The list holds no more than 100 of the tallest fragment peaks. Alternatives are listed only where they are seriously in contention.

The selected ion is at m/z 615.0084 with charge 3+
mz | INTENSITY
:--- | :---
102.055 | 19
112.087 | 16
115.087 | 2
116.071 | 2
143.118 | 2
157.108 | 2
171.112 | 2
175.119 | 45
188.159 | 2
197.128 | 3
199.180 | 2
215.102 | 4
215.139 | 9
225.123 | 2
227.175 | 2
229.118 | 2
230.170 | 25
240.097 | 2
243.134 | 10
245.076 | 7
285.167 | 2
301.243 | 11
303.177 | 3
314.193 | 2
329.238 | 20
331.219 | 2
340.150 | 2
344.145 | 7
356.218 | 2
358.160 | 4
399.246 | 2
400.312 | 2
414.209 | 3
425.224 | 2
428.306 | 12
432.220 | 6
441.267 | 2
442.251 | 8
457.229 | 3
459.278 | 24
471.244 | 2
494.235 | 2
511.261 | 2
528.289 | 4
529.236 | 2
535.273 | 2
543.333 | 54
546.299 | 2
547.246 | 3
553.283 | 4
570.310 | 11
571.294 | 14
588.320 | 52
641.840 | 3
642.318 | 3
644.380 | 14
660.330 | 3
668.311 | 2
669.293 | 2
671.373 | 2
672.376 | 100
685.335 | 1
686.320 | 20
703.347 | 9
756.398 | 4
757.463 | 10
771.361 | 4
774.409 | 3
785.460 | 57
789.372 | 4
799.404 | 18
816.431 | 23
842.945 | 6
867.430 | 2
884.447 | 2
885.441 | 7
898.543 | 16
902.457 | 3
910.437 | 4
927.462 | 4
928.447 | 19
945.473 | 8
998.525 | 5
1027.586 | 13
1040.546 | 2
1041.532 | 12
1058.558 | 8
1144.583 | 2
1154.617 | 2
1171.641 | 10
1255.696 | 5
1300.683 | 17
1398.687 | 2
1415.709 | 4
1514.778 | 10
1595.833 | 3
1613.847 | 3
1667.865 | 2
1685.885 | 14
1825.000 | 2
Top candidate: [+229.1629]-VVDEILELDEQRR
Reliability: 99%
Molecular formula: C76[13C]4H136N21[15N]O27
Bond coverage: 12 of 12
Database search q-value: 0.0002
From protein: Serine--tRNA ligase (serS, P61083)
Taxon: Staphylococcus aureus
Precursor neutral mass: 1842.003 Da
Order taken from the database: none
Annotated peaks: 102.055 is E immonium, 112.087 is R-NH3 immonium, 157.108 is y1-H2O, 175.119 is y1, 199.180 is internal IL-CO, 215.102 is internal VD, 215.139 is internal EI-CO, 225.123 is internal EI-H2O, 227.175 is internal IL, 229.118 is internal LD, 230.170 is cleaved tag, 243.134 is internal EI, 245.076 is internal DE, 285.167 is internal QR, 301.243 is a1, 314.193 is y2-NH3, 329.238 is b1, 331.219 is y2, 340.150 is internal DEI-H2O, 344.145 is internal VDE, 356.218 is internal EIL, 358.160 is internal DEI, 400.312 is a2, 414.209 is internal EQR, 428.306 is b2, 441.267 is y3-H2O, 442.251 is y3-NH3, 457.229 is internal VDEI, 459.278 is y3, 471.244 is internal DEIL, 529.236 is internal DEQR, 543.333 is b3, 570.310 is y4-H2O, 571.294 is y4-NH3, 588.320 is y4, 641.840 is y10-H2O 2+, 644.380 is a4, 672.376 is b4, 685.335 is y5-H2O, 686.320 is y5-NH3, 703.347 is y5, 757.463 is a5, 785.460 is b5, 799.404 is y6-NH3, 816.431 is y6, 898.543 is b6, 927.462 is y7-H2O, 928.447 is y7-NH3, 945.473 is y7, 1027.586 is b7, 1040.546 is y8-H2O, 1041.532 is y8-NH3, 1058.558 is y8, 1154.617 is y9-NH3, 1171.641 is y9, 1255.696 is b9, 1300.683 is y10, 1398.687 is y11-NH3, 1415.709 is y11, 1514.778 is y12

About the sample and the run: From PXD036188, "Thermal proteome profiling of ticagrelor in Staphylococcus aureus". Derived from Staphylococcus aureus. Conditions of this sample: tmt mix: ticagrelor doses and temperatures (2D thermal proteome profiling). Proteolysis: trypsin. Data were collected on Q Exactive.